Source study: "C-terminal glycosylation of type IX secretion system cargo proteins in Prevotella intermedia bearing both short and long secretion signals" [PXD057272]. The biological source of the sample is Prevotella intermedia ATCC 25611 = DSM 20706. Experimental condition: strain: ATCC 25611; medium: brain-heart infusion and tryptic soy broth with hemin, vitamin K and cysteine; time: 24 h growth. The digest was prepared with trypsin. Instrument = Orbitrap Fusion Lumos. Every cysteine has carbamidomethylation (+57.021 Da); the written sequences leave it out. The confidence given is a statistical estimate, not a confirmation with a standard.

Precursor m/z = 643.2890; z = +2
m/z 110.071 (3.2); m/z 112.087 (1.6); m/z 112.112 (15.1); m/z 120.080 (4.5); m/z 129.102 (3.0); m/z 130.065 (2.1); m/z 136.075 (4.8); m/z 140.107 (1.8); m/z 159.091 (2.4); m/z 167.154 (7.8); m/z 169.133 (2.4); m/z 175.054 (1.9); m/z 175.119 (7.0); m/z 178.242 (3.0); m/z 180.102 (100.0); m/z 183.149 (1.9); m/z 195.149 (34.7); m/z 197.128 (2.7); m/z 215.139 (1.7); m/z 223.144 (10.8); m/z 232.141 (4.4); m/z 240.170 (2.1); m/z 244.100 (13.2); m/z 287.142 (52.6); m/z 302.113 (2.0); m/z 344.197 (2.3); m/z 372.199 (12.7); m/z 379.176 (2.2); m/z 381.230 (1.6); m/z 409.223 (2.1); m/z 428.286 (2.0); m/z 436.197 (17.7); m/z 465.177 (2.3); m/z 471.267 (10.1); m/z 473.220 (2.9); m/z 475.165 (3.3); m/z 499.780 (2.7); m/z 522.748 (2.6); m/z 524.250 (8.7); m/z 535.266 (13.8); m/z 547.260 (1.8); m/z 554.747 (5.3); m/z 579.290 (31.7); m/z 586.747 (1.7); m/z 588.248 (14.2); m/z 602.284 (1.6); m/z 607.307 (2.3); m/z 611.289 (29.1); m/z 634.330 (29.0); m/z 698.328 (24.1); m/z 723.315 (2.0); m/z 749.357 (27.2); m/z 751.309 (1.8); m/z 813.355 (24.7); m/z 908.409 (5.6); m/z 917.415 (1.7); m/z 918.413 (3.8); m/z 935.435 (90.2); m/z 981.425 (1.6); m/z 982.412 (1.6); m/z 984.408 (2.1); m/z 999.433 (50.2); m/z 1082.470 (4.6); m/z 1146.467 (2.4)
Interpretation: [Acetyl]-IMWDYVGM[Oxidation]GR
Certainty: 35%
Assignments: 935.435 y8-CH4SO, 287.142 b2, 999.433 y8, 611.289 precursor-CH4SO++, 634.330 y6-CH4SO, 749.357 y7-CH4SO, 813.355 y7, 698.328 y6, 436.197 y4, 588.248 b4, 535.266 y5, 372.199 y4-CH4SO, 471.267 y5-CH4SO, 175.119 y1, 136.075 Y immonium, 232.141 y2, 473.220 b3, 159.091 W immonium, 465.177 int(WDY), 379.176 y3, 723.315 a5, 751.309 b5, 982.412 y8-NH3, 981.425 y8-H2O, 112.087 R-NH3 immonium